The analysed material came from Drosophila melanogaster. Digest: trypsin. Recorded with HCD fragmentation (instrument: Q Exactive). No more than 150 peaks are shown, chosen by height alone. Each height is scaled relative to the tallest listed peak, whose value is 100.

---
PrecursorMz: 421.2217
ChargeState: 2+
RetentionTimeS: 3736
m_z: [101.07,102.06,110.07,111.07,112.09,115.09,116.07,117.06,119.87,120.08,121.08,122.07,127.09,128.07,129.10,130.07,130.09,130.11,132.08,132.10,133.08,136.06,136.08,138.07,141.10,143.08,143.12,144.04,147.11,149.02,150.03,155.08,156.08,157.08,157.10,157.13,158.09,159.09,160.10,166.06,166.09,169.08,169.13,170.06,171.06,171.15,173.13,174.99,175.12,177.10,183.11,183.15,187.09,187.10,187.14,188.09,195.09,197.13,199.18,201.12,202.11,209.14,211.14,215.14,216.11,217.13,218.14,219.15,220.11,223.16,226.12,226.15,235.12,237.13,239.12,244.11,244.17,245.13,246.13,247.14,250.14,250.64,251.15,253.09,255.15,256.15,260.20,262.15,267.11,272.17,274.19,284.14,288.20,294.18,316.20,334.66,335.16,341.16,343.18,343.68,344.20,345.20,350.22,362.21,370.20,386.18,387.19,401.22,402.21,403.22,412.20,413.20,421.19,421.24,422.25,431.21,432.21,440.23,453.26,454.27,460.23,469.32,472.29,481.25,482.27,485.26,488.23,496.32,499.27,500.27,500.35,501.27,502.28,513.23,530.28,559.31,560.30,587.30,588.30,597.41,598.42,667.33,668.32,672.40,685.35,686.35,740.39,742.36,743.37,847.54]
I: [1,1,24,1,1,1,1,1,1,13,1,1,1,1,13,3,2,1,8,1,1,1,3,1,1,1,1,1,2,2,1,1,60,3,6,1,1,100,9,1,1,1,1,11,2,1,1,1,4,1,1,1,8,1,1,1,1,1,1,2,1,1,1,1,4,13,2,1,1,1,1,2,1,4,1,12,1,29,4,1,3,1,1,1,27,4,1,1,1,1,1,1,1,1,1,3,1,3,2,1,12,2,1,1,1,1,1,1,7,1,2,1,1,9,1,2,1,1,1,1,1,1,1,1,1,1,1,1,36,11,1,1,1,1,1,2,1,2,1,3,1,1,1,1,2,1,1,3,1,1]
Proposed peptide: VGWPFVH
Conf.: 0.99
PTMs: none
Formula: C43H56N10O8
Precursor mass error: +0.7 ppm
Bonds covered: 6 of 6
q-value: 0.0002
Source protein: Purple acid phosphatase (Dmel\CG1637, X2JB52)
Position in protein: 328-334
Organism: Drosophila melanogaster
Measured neutral mass: 840.429 Da
Cleavage: one end was not made by the enzyme
Stretches of unproven order: none
Marked peaks: 110.07 -> imm. H | 111.07 -> imm. H 13C | 120.08 -> imm. F | 121.08 -> imm. F 13C | 129.10 -> a_2 | 130.11 -> a_2 13C | 138.07 -> y_1-H2O | 156.08 -> y_1 | 157.08 -> y_1 13C | 157.10 -> b_2 | 159.09 -> imm. W | 160.10 -> imm. W 13C | 216.11 -> GW-CO internal | 217.13 -> PF-CO internal | 218.14 -> PF-CO internal 13C | 219.15 -> FV-CO internal | 237.13 -> y_2-H2O | 244.11 -> GW internal | 245.13 -> PF internal | 246.13 -> PF internal 13C | 247.14 -> FV internal | 250.14 -> y_4 2+ | 250.64 -> y_4 2+ 13C | 255.15 -> y_2 | 256.15 -> y_2 13C | 284.14 -> WP internal | 341.16 -> GWP internal | 343.18 -> b_3 | 344.20 -> PFV internal | 345.20 -> PFV internal 13C | 402.21 -> y_3 | 403.22 -> y_3 13C | 431.21 -> WPF internal | 432.21 -> WPF internal 13C | 440.23 -> b_4 | 481.25 -> y_4-H2O | 488.23 -> GWPF internal | 499.27 -> y_4 | 500.27 -> y_4 13C | 501.27 -> y_4 13C2 | 530.28 -> WPFV internal | 587.30 -> b_5 | 685.35 -> y_5 | 742.36 -> y_6 | 743.37 -> y_6 13C